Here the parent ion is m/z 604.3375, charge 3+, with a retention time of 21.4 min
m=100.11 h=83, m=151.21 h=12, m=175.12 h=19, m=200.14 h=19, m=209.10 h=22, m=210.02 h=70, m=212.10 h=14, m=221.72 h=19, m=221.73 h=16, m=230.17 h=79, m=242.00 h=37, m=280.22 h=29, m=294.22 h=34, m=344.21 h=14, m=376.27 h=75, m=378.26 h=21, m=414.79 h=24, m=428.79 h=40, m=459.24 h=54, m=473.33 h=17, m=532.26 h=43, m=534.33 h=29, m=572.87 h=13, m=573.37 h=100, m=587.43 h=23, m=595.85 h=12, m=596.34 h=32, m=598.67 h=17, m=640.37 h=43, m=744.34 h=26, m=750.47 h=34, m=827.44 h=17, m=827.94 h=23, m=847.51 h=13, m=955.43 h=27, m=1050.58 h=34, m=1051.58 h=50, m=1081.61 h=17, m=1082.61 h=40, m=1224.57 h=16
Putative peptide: [TMT6plex]-K[TMT6plex]PATPNPDWNGR (confidence 99%)
Molecular formula: C75[13C]8H129N21[15N]2O22
Precursor error: +0.8 ppm
Intensity explained: 31%
Bond coverage: 6 of 11
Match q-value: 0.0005
Measured neutral mass: 1809.991 Da
Order taken from the database: P2-A3, P5-N6, P7-D8, W9-G11
Interpreted peaks: y1 175.12, intact tag 230.17, b1 2+ 294.22, b3 2+ 378.26, b4 2+ 428.79, y4 532.26, b6 2+ 534.33, b1 587.43, b8 2+ 640.37, y6 744.34, y8 955.43, y11 1224.57

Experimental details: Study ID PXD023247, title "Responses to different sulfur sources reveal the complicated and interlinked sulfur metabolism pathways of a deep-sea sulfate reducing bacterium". Organism(s): Oceanidesulfovibrio marinus. Sample conditions: run type: fraction series; strain: CS1; material: cells. Peptides were produced with trypsin as the protease. Precursors were fragmented using HCD; instrument: Q Exactive Plus.